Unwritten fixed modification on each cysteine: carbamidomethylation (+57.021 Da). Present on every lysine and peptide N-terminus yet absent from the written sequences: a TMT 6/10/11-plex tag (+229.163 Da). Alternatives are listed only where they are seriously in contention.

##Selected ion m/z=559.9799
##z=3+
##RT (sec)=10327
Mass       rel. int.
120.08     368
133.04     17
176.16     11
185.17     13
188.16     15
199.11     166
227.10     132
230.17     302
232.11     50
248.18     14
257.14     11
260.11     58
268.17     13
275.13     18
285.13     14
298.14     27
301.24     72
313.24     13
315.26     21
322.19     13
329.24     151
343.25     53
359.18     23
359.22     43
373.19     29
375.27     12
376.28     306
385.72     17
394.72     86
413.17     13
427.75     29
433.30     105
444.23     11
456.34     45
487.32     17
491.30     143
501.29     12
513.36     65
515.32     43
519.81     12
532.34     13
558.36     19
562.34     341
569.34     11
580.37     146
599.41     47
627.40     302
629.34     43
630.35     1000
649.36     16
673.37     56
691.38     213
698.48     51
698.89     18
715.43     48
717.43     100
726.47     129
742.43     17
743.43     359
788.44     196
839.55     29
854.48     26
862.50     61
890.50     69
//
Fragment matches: 120.08 = F immonium, 199.11 = internal-PE-CO, 227.10 = internal-PE, 230.17 = intact tag, 298.14 = internal-PEA, 301.24 = a1, 329.24 = b1, 376.28 = y1, 385.72 = y5-H2O²⁺, 394.72 = y5²⁺, 413.17 = internal-PEAD, 487.32 = a2, 491.30 = y2, 515.32 = b2, 562.34 = y3, 630.35 = b3, 673.37 = y4-H2O, 691.38 = y4, 715.43 = a4, 743.43 = b4, 788.44 = y5, 862.50 = a5, 890.50 = b5
Candidate: VWDLFPEADK
P(correct): 99%
Elemental formula: C74[13C]8H122N14[15N]2O21; Calculated mass: 1676.9180 Da; Mass error: -0.0 ppm; Intensity explained: 71%; Backbone bonds with an ion: 9 of 9; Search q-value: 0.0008; Observed mass: 1676.918 Da
Likely interfering peptide: LLGNVLVCVLAHHFGK, 4+, precursor 559.59. Ions: 433.30 = y2, 456.34 = b2, 513.36 = b3, 580.37 = y3, 627.40 = b4, 717.43 = y4, 726.47 = b5, 839.55 = b6, 854.48 = y5

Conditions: Sample organism: Homo sapiens. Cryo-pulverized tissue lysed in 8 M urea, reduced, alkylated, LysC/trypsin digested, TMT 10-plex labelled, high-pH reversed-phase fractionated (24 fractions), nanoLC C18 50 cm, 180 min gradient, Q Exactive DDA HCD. Sample details: material: lung tissue; clinical group: never-smoker lung adenocarcinoma without EGFR or ALK alteration; extract: tryptic peptides, high-pH reversed-phase fraction, global proteome; fraction: 7. Protease for the digest: trypsin. Instrument: Q Exactive, HCD.